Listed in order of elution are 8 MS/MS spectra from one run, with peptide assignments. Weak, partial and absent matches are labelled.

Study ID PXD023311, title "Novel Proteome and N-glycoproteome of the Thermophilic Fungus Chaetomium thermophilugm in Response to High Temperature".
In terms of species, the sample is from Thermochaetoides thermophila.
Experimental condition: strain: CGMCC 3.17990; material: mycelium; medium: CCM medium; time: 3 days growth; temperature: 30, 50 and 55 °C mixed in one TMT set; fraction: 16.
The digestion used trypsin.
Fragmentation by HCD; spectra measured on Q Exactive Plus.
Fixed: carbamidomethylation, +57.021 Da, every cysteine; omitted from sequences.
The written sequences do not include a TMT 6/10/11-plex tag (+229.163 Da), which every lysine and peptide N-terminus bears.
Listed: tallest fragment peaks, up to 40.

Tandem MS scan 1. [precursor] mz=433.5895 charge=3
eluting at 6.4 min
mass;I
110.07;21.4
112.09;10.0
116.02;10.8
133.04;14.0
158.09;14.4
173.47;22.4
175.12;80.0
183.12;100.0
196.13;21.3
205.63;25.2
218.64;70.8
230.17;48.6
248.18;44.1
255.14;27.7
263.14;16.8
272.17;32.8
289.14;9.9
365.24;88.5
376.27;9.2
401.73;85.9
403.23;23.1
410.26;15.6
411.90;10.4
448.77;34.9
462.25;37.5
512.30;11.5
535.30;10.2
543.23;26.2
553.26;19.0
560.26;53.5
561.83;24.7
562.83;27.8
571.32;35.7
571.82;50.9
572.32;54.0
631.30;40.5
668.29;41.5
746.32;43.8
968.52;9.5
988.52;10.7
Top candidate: HKGDLDR - very low
Marked peaks: 175.12 y1 | 230.17 intact tag | 448.77 b4^2+ | 562.83 b6^2+ | 403.23 y3 | 110.07 imm. H | 158.09 y1-NH3 | 112.09 imm. R-NH3

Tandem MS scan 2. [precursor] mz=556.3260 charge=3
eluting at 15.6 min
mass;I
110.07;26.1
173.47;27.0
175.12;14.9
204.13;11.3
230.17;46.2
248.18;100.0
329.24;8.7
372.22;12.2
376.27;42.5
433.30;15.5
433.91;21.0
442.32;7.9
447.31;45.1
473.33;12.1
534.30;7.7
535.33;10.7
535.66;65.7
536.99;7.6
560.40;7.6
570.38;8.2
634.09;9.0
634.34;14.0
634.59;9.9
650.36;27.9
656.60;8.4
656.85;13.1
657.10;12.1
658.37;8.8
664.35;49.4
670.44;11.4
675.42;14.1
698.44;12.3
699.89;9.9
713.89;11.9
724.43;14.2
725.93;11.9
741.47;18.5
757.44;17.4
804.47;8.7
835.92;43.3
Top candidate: unassigned

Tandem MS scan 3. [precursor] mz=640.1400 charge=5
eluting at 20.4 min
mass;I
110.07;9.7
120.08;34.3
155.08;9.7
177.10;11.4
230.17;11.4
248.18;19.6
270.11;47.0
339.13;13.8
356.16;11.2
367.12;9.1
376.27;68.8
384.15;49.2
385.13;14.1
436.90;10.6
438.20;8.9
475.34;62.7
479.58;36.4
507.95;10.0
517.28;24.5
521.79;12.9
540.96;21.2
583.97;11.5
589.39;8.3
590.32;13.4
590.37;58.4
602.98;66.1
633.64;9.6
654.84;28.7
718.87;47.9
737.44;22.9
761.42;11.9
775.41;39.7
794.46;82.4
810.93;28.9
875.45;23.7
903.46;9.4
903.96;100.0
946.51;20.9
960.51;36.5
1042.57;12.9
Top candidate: unassigned

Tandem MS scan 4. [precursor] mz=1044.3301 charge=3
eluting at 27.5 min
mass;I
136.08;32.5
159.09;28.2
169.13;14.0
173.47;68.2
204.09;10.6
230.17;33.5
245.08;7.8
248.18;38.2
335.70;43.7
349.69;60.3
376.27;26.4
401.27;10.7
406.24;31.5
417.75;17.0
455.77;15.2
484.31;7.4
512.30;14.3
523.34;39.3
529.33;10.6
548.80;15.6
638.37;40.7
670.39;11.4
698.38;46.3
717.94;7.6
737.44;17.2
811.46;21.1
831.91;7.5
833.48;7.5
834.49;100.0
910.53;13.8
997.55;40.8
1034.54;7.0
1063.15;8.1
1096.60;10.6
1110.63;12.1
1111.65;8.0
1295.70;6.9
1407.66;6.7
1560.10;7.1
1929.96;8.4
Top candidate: unassigned

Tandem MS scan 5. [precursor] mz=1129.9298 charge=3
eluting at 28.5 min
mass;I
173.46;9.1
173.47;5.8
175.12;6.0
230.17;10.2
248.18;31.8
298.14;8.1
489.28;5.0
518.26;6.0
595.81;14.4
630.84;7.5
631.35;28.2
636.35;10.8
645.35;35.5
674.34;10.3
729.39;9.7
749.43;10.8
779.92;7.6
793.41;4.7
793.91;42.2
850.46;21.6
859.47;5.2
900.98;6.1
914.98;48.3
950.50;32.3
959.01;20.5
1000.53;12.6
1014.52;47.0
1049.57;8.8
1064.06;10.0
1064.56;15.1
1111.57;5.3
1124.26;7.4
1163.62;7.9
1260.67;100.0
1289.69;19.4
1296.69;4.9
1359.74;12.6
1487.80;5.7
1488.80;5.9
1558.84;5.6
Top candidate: unassigned

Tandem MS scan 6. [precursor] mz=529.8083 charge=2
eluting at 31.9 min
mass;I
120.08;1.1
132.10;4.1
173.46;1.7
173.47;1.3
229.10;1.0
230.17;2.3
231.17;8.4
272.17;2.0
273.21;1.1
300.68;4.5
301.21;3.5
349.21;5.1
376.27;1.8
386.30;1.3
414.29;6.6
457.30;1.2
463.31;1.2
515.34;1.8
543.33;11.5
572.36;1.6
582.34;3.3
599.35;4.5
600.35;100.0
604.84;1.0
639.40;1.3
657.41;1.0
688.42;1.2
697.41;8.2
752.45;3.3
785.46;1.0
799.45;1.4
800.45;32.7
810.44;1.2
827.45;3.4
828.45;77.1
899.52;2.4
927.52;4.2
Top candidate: none found

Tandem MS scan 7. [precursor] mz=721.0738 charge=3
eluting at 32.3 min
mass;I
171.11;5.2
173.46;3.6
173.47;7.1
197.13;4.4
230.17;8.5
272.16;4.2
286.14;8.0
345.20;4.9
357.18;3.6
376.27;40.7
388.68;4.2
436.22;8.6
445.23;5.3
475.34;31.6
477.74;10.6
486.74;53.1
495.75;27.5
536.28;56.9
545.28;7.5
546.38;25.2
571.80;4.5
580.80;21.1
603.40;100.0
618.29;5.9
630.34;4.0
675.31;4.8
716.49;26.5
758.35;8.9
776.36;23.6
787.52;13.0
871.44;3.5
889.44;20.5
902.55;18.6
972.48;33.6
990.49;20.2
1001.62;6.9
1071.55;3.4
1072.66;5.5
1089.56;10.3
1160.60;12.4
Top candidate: NGTDGTLTVAVDAIGAVK selected as M+1 - high
Modified residues: only the fixed ones | Calculated monoisotopic mass: 2159.2203 Da
Marked peaks: 603.40 y4 | 376.27 y1 | 972.48 b8-NH3 | 475.34 y2 | 716.49 y5 | 546.38 y3 | 902.55 y7 | 787.52 y6 | 758.35 b6-NH3 | 230.17 intact tag | 286.14 internal AVD | 1001.62 y8 | 1072.66 y9 | 171.11 internal VA | 272.16 internal GTL | 357.18 internal AVDA | 871.44 b7-NH3 | 1071.55 b9-NH3

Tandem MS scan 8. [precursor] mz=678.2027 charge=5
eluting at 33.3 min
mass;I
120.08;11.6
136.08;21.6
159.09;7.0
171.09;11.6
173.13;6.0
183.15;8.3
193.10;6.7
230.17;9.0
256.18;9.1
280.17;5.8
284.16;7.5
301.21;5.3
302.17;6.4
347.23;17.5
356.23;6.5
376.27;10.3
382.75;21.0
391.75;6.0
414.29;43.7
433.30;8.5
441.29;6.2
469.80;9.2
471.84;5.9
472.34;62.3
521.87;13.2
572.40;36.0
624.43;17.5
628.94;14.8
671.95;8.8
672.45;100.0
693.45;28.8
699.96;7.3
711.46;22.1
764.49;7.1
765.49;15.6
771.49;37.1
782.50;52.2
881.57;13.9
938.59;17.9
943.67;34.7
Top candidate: unassigned